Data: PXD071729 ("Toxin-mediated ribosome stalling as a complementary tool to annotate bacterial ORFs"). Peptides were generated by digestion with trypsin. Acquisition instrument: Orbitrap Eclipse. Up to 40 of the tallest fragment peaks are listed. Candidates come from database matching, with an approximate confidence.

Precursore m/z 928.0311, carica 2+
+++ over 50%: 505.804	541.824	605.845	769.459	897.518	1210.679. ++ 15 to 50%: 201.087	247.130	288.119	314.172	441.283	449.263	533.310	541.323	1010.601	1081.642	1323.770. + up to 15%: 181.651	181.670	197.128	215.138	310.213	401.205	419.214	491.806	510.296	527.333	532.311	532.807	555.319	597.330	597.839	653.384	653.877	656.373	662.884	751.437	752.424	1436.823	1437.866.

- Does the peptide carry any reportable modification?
  No, none to report.

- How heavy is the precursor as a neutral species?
  1854.048 Da, the result of (m/z minus 1.00728) times 2.

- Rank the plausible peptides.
  KGAALNTIQIAELLTADL
P(correct): 99%

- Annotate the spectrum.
  - y2, 247.130
- y4, 419.214
- b5, 441.283
- b7, 656.373
- b8, 769.459
- b9, 897.518
- b9++, 449.263
- b10, 1010.601
- b10++, 505.804
- b11, 1081.642
- b11++, 541.323
- b12, 1210.679
- b12++, 605.845
- b13, 1323.770
- y4-H2O, 401.205
- b11-NH3++, 532.807
- b12-NH3++, 597.330
- b13-H2O++, 653.384
- b13-NH3++, 653.877
- internal TI-H2O, 197.128
- internal AE, 201.087
- internal TI, 215.138
- internal TAD, 288.119
- internal IAE, 314.172
- b11++ isotope, 541.824

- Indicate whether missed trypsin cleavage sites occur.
  After K1; 1 in total.

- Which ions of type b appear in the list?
  b5, b7, b8, b9, b10, b11, b12 and b13.

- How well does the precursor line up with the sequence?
  The calculated m/z is 928.0304, so the error is +0.8 ppm.

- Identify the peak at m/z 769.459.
  m/z 769.459: b8, the first 8 residues (KGAALNTI), charge 1+.